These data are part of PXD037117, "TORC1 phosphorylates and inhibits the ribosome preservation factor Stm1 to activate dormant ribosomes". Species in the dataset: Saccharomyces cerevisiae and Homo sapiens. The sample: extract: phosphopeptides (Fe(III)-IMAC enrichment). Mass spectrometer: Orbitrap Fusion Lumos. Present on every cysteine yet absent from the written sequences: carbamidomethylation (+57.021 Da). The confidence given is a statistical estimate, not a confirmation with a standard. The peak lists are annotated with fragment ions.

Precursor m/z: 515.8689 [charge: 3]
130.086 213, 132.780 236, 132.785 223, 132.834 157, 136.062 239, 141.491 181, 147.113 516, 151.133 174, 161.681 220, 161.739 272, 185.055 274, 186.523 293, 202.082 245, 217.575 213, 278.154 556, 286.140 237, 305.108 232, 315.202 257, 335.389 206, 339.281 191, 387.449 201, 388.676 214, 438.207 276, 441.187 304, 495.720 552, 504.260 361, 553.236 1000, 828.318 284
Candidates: not identified
Observed mass: 1544.585 Da